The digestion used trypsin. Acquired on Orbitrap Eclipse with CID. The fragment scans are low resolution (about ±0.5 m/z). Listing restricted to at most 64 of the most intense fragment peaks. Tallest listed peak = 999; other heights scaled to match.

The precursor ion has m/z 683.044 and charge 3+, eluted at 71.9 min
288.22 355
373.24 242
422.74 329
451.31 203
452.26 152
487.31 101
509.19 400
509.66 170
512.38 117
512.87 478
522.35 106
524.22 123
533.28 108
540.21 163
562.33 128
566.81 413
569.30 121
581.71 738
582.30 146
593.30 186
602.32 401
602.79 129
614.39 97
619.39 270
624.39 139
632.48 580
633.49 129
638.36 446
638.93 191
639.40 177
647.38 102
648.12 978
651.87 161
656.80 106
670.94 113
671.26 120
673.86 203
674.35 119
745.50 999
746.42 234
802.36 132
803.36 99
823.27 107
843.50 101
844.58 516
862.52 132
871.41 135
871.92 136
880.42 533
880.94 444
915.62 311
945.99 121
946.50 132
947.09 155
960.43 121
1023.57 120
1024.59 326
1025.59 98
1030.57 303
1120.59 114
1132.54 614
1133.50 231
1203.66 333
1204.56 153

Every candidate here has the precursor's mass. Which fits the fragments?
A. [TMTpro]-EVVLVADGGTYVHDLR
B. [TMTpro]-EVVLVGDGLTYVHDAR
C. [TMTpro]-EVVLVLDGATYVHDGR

A = [TMTpro]-EVVLVADGGTYVHDLR. Matching b and y ions: 20 for A, 9 for B and 9 for C.

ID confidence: almost certain, 99%
Assignments:
y2 +LR	288.22
y4 +HD	540.21
y5 +V	639.40
y6 +Y	802.36
y8 +GT	960.43
y9++ +G	509.19
y10 +D	1132.54
y10++	566.81
y11 +A	1203.66
y11++	602.32
y12++ +V	651.87
b2 +[TMTpro]-EV	533.28
b3 +V	632.48
b4 +L	745.50
b5 +V	844.58
b6 +A	915.62
b7 +D	1030.57
b13++	823.27
b14++ +D	880.42
y4-H2O	522.35
b3-H2O or b10-H2O++	614.39
b3 isotope	633.49
b4 isotope	746.42
y10 isotope	1133.50
y11 isotope	1204.56